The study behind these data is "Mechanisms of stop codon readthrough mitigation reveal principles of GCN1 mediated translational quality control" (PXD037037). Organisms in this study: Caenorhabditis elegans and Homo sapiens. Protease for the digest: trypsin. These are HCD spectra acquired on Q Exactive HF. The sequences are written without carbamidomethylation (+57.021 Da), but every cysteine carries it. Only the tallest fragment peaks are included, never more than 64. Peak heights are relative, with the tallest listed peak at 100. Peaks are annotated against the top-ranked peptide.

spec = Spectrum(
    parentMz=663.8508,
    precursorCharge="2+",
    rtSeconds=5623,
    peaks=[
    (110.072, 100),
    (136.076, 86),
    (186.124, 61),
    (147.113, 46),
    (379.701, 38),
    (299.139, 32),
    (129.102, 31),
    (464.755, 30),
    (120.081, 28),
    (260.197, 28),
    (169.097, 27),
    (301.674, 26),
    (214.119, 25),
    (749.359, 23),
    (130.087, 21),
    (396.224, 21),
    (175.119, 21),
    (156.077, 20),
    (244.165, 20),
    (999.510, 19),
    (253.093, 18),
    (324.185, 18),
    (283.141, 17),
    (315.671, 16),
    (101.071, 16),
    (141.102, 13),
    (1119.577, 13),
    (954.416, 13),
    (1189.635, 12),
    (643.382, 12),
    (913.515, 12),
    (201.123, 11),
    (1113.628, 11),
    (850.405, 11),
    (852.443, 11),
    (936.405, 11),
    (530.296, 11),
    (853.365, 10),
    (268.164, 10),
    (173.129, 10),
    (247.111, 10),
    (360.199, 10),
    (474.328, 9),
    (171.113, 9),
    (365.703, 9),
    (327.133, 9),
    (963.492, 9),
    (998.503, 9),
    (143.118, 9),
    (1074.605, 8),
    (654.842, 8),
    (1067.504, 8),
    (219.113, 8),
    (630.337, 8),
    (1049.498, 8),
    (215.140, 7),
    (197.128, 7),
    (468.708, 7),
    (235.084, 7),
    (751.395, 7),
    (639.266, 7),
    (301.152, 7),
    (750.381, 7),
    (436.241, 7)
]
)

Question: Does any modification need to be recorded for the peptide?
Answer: Yes, namely deamidation on N2.

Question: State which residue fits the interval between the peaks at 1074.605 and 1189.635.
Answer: A gap of 115.030 fits asparagine (N) with deamidation, residue mass 115.027.

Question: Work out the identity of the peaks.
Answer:
  110.072 imm H
  129.102 y1-H2O
  130.087 y1-NH3
  147.113 y1
  235.084 b2-H2O
  253.093 b2
  260.197 y2
  468.708 b9-H2O(2+)
  474.328 y4
  654.842 parent-H2O(2+)
  853.365 b8
  936.405 b9-H2O
  954.416 b9
  1049.498 b10-H2O
  1067.504 b10
  1074.605 y10
  1189.635 y11

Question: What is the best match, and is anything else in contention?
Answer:
#1 HN(+0.98)GDLTVDTIIK (very strong)